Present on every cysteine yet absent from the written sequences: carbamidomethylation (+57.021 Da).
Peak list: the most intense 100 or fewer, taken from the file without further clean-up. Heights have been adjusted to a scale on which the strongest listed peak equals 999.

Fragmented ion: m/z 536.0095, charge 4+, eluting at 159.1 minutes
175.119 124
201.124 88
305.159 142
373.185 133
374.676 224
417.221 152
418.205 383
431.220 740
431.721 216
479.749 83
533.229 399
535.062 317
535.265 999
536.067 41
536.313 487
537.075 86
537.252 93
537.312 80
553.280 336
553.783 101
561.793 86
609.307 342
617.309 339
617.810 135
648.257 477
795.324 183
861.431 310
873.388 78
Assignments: y1 at 175.119, internal PFQ at 373.185, b6^2 at 374.676, y4 at 418.205, b7^2 at 431.220, b7^2+i at 431.721, b8^2 at 479.749, y5 at 533.229, b9^2 at 553.280, b9^2+i at 553.783, b10^2 at 617.309, b10^2+i at 617.810, y6 at 648.257, y7 at 795.324, b7 at 861.431
Peptide: RQDHPNIPFQLFDN[Deamidated]GGER
Confidence in the match: almost certain
Next best: none
Calculated monoisotopic mass: 2140.0086 Da
Error: +0.1 ppm
Bond coverage: 10 of 17
Source protein: Membrane protein insertase YidC (yidC, P0A140)
Residues: 112-129
Taxon: Pseudomonas putida
Order not fixed by the main ion series: R1-N6, G15-E17

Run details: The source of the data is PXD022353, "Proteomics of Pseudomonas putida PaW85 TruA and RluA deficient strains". The sample was sourced from Pseudomonas putida KT2440. Experimental condition: strain: PaW85 (KT2440 isogenic); material: whole cells; genotype: wild type; medium: M9 glucose + casamino acids; time: mid-log phase. Enzyme: trypsin. Note that the instrument was LTQ Orbitrap XL.